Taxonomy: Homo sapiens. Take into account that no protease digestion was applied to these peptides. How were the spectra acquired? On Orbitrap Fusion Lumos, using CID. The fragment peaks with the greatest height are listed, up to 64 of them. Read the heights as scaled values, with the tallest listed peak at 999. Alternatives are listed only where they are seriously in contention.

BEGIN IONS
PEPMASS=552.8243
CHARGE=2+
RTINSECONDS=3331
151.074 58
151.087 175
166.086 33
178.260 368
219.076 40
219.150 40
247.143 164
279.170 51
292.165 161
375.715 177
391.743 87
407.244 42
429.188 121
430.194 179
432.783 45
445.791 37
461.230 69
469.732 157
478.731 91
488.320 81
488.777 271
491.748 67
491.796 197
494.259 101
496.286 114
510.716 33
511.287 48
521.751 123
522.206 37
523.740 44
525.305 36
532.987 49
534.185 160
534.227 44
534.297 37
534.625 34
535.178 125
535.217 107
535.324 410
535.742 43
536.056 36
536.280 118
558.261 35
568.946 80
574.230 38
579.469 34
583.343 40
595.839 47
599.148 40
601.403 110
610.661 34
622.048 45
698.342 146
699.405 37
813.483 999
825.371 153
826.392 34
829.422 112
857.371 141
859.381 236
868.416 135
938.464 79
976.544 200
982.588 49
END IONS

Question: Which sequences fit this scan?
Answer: KYPDIISRI [99%]

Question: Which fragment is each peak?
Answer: 813.483 (y7), 488.777 (y8++), 976.544 (y8), 292.165 (b2), 601.403 (y5), 488.320 (y4), 407.244 (y7++), 699.405 (y6-NH3)

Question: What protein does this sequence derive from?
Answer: DNA ligase 1 (LIG1, P18858), residues 597 to 605.

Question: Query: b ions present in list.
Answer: b2.

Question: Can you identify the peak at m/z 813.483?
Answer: It is y7 at m/z 813.483: the last 7 residues (PDIISRI), charge 1+.